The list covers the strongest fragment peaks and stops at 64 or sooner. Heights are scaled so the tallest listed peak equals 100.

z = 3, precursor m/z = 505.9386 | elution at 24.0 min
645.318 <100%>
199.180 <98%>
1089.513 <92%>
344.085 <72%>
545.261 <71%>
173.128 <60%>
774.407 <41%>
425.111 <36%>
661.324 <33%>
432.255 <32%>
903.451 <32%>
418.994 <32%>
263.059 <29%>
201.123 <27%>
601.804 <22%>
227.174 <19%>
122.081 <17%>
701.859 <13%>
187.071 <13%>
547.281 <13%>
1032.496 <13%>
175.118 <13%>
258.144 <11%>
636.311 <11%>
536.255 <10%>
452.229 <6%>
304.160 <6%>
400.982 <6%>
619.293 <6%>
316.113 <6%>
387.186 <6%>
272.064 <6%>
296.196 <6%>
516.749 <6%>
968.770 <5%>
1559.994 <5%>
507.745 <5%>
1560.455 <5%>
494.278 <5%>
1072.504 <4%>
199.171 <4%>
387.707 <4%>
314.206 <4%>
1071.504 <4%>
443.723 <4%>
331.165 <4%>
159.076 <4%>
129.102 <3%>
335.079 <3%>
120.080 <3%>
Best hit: IISLGEELNDKER [99%]
Modified residues: none | Formula: C64H110N18O24 | Monoisotopic mass: 1514.7940 Da | Explained intensity: 77% | From protein: 14-3-3 protein (SS50377_13840, V6LZI4) | Position in protein: 30-42 | Organism: Spironucleus salmonicida
What each peak is:
* 175.12 = y1
* 304.16 = y2
* 432.26 = y3
* 547.28 = y4
* 661.32 = y5
* 331.17 = y5++
* 774.41 = y6
* 387.71 = y6++
* 903.45 = y7
* 452.23 = y7++
* 1032.50 = y8
* 516.75 = y8++
* 1089.51 = y9
* 545.26 = y9++
* 601.80 = y10++
* 645.32 = y11++
* 701.86 = y12++
* 227.17 = b2
* 314.21 = b3
* 507.75 = y8-H2O++
* 1071.50 = y9-H2O
* 536.26 = y9-H2O++
* 636.31 = y11-H2O++
* 296.20 = b3-H2O
* 199.18 = a2
* 159.08 = internal-GE-CO
* 173.13 = internal-IS-CO
* 187.07 = internal-GE
* 201.12 = internal-IS
* 258.14 = internal-KE
* 316.11 = internal-GEE
* 387.19 = internal-SLGE
* 1072.50 = y9-H2O isotope

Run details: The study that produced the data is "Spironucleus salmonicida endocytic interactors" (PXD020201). Source species: Spironucleus salmonicida. Sample details: extract: native anti-HA co-immunoprecipitation eluate. The protease here was trypsin. Note that the instrument was Orbitrap Fusion Lumos.